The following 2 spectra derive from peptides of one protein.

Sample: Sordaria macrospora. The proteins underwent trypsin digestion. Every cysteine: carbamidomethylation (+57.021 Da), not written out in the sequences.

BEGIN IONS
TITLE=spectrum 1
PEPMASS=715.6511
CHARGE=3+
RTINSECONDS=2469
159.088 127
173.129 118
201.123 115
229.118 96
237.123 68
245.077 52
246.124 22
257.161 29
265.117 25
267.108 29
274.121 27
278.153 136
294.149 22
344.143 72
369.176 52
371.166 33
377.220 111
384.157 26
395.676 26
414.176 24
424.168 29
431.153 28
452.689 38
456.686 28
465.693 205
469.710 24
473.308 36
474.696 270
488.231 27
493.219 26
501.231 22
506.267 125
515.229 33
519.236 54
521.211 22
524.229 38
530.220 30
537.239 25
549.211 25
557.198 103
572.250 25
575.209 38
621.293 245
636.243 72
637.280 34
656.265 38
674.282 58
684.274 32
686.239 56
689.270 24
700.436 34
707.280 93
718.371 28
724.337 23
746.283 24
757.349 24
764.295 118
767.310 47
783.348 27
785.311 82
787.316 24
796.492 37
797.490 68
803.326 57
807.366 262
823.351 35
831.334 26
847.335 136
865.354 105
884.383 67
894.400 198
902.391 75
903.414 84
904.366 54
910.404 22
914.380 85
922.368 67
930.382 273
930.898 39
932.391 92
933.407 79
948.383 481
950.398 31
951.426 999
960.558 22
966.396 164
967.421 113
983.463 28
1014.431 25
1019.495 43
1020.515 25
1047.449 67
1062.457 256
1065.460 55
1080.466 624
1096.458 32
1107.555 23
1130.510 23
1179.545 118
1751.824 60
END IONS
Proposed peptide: YTM[Oxidation]HSAGTTVEGSWDEVMK (90%)
Explained peaks:
  278.153 y2
  377.220 y3
  506.267 y4
  621.293 y5
  807.366 y6
  894.400 y7
  951.426 y8
  1080.466 y9
  1179.545 y10
  265.117 b2
  549.211 b4
  636.243 b5
  707.280 b6
  764.295 b7
  865.354 b8
  966.396 b9
  1065.460 b10
  395.676 y6-NH3++
  933.407 y8-H2O
  1062.457 y9-H2O
  932.391 y17-NH3++
  689.270 b6-H2O
  746.283 b7-H2O
  847.335 b8-H2O
  424.168 b8-H2O++
  902.391 b9-CH4SO
  948.383 b9-H2O
  474.696 b9-H2O++
  1047.449 b10-H2O
  524.229 b10-H2O++
  1130.510 b11-CH4SO
  237.123 a2
  384.157 a3
  173.129 internal TV-CO
  201.123 internal TV
  229.118 internal VE
  245.077 internal DE
  344.143 internal DEV
  431.153 internal WDE
  530.220 internal WDEV

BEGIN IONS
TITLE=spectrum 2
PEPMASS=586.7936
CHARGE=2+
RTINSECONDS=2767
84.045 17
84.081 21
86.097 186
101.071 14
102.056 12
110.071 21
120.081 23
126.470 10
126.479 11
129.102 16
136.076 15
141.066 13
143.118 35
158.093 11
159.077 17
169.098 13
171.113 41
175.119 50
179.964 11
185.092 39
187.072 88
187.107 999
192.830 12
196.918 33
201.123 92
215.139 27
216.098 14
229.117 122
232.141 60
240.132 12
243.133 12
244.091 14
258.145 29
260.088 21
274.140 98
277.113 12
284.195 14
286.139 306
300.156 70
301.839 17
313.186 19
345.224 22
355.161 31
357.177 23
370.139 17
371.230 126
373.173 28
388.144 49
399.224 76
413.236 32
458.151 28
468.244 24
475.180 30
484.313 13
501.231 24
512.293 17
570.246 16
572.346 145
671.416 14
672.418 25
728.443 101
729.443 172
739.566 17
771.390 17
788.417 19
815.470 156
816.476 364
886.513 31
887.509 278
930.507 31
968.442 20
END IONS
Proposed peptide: VEGILSGDQSPA (99%)
Explained peaks:
  187.107 y2
  274.140 y3
  229.117 b2
  286.139 b3
  399.224 b4
  771.390 b8
  169.098 y2-H2O
  201.123 a2
  258.145 a3
  371.230 a4
  143.118 internal GI-CO
  159.077 internal EG-CO
  171.113 internal GI
  185.092 internal SP
  187.072 internal EG
  216.098 internal QS
  244.091 internal DQ
  260.088 internal SGD
  284.195 internal GIL
  300.156 internal EGI
  373.173 internal LSGD
  388.144 internal SGDQ
  413.236 internal EGIL
  84.045 imm. E-H2O
  86.097 imm. L/I
  101.071 imm. Q
  102.056 imm. E

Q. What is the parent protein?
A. Thiamine-binding protein domain-containing protein (SMACR_12112, A0A8S8ZRD3).

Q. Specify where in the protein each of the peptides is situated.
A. YTMHSAGTTVEGSWDEVMK (79-97), VEGILSGDQSPA (137-148).

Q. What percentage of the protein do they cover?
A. 21% coverage, from 31 of 148 residues.